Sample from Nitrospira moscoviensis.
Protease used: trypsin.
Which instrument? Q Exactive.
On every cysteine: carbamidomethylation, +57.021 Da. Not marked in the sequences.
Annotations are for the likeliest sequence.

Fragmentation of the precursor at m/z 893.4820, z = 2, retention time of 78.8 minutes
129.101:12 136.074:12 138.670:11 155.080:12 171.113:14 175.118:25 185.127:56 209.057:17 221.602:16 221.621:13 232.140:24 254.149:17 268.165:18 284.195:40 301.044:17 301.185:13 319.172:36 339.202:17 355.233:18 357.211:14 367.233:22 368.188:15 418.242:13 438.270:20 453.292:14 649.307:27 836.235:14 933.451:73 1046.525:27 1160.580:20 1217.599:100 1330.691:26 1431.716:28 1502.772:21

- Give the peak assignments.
  175.118 y1 +R, 232.140 y2 +G, 319.172 y3 +S, 418.242 y4 +V, 649.307 y6 +CA, 933.451 y9 +GNI, 1046.525 y10 +L, 1160.580 y11 +N, 1217.599 y12 +G, 1330.691 y13 +L, 1431.716 y14 +T, 1502.772 y15 +A, 185.127 b2 +AL, 284.195 b3 +V, 355.233 b4 +A, 438.270 b5-H2O, 171.113 int(VA)

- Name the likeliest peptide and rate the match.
  * ALVATLGNLGNICAVSGR (0.99)

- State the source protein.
  Uncharacterized protein (NITMOv2_1320, A0A0K2G9X2), residues 46 to 63.

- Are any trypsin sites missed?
  Missed cleavages: none.